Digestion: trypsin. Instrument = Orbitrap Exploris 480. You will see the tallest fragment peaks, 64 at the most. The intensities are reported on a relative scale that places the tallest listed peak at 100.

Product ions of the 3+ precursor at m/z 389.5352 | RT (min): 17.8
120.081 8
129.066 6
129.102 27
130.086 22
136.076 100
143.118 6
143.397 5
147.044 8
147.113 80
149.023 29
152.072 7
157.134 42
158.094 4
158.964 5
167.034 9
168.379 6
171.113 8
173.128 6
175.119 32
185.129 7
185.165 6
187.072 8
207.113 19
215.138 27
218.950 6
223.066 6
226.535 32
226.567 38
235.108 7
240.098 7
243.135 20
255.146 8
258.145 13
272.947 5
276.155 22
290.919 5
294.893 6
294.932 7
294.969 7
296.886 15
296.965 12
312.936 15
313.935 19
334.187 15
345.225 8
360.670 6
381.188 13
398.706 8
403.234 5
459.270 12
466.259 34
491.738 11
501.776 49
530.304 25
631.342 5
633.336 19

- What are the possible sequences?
  AIADEHANLGR (confidence 0.99)

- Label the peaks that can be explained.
  157.134 (a2); 158.094 (y1-NH3); 175.119 (y1); 185.129 (b2); 334.187 (y6²⁺); 345.225 (y3); 398.706 (y7²⁺); 459.270 (y4); 491.738 (y9²⁺); 530.304 (y5)

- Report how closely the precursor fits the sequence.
  m/z (calc) = 389.5353; error = -0.2 ppm.